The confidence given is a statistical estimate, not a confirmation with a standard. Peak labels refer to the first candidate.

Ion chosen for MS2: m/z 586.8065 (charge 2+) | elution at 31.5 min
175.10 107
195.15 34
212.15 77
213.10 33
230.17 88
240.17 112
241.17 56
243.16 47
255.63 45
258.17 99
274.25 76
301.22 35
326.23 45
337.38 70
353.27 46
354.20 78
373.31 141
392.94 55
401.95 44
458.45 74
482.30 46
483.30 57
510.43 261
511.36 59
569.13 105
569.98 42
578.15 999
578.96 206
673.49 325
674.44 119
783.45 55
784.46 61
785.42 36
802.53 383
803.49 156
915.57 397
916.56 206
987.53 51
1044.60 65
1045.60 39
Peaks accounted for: 175.10 (y(1) +R) | 274.25 (y(2) +V) | 373.31 (y(3) +V) | 510.43 (y(4) +H) | 255.63 (y(4) 2+) | 673.49 (y(5) +Y) | 337.38 (y(5) 2+) | 802.53 (y(6) +E) | 401.95 (y(6) 2+) | 915.57 (y(7) +I) | 458.45 (y(7) 2+) | 1044.60 (y(8) +E) | 258.17 (b(2) +QE) | 784.46 (y(6)-H2O) | 240.17 (b(2)-H2O) | 353.27 (b(3)-H2O) | 354.20 (b(3)-NH3) | 482.30 (b(4)-H2O) | 483.30 (b(4)-NH3) | 783.45 (b(6)-NH3) | 230.17 (a(2)) | 578.15 (p-H2O 2+) | 511.36 (y(4) isotope) | 674.44 (y(5) isotope) | 803.49 (y(6) isotope) | 916.56 (y(7) isotope) | 1045.60 (y(8) isotope)
Best match: QEIEYHVVR
Confidence: 0.99
Also possible: none
Chemical formula: C52H81N15O16
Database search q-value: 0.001

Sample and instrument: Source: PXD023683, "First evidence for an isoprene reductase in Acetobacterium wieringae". Sample conditions: organism: enrichment culture (Acetobacterium wieringae and Comamonas sp.); material: cells; medium: H2/bicarbonate minimal medium; treatment: no isoprene; time: 10 days. The digest was prepared with trypsin. Spectra from Orbitrap Fusion Lumos, fragmentation method HCD. Expect fragment mass errors of up to 0.5 m/z.